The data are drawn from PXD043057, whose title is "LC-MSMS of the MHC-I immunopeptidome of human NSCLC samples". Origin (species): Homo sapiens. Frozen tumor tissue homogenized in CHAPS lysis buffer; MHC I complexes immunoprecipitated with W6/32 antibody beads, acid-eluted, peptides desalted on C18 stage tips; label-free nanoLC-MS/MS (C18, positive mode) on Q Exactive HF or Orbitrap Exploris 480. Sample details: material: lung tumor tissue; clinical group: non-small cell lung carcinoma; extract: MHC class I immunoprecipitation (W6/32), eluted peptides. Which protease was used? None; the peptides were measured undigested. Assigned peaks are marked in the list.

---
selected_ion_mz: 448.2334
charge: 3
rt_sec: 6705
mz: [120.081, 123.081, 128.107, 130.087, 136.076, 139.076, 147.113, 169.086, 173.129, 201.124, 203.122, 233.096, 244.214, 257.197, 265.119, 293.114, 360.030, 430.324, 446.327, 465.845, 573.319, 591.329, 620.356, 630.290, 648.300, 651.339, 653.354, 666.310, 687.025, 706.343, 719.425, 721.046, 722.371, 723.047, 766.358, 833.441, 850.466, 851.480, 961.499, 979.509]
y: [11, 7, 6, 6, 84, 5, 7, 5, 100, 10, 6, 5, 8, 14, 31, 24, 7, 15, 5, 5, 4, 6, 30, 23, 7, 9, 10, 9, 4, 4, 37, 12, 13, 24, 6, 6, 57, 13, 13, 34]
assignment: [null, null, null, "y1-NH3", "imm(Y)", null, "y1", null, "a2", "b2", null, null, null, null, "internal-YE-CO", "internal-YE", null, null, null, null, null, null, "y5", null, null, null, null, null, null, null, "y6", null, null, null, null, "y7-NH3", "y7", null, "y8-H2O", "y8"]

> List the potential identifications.
SLYEMVSRVMK
ID confidence: 99%
Alternative assignments: none

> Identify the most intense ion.
m/z 173.129 corresponds to a2, i.e. the first 2 residues (SL), charge 1+, minus CO.

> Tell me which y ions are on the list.
y1, y5, y6, y7 and y8.

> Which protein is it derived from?
FACT complex subunit SSRP1 (SSRP1, Q08945), residues 309 to 319.